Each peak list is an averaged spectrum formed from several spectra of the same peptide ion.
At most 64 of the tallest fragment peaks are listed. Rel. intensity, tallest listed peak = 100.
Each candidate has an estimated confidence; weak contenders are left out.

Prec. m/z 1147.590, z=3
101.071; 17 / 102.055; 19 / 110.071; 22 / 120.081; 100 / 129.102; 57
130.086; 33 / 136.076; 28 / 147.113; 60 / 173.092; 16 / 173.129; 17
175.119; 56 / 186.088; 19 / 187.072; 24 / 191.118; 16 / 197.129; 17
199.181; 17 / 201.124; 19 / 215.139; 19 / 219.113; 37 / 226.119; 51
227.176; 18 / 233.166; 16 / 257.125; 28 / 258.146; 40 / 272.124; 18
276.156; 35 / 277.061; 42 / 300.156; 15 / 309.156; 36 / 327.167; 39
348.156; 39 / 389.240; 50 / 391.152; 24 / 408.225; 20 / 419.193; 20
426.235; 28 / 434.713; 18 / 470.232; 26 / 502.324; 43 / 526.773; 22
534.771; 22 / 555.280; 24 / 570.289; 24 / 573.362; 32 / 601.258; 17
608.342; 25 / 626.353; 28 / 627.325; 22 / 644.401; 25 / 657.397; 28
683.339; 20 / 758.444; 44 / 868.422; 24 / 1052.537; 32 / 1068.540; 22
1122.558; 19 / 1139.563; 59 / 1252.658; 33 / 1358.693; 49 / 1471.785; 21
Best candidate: LSPQTVEQNAAIFAEAEGLLGSNENVNAALLEK, very likely, 90%
PTMs: none; Calculated mass: 3439.7471 Da; Cleavages seen: 15 of 32; Protein: Glyoxylate/hydroxypyruvate reductase B (ghrB, P37666); Location: 31-63; Order not fixed by the main ion series: L1-S2, P3-Q4, T5-V6, E7-A10, F13-L19, G21-V26
Fragment ions: 120.081 -> imm. F; 147.113 -> y1; 1139.563 -> b11; 129.102 -> y1-H2O; 226.119 -> int(PQ); 389.240 -> y3; 1358.693 -> y13; 758.444 -> y7; 502.324 -> y4; 258.146 -> y2-H2O; 327.167 -> int(PQT); 348.156 -> int(FAE); 219.113 -> int(FA); 309.156 -> int(PQT-H2O); 276.156 -> y2; 1252.658 -> b12; 130.086 -> y1-NH3; 573.362 -> y5; 257.125 -> int(NAA); 426.235 -> b4; 626.353 -> b6; 608.342 -> b6-H2O; 644.401 -> y6; 555.280 -> int(PQTVE); 187.072 -> int(EG); 1068.540 -> b10; 1471.785 -> y14; 419.193 -> int(FAEA); 683.339 -> int(PQTVEQ); 408.225 -> b4-H2O; 186.088 -> int(NA); 201.124 -> b2; 102.055 -> imm. E; 272.124 -> int(AEA); 227.176 -> int(LL); 101.071 -> imm. Q; 173.129 -> a2; 199.181 -> int(LL-CO); 191.118 -> int(FA-CO); 300.156 -> int(EGL)

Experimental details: Sample from Escherichia coli. The experiment used HCD for fragmentation.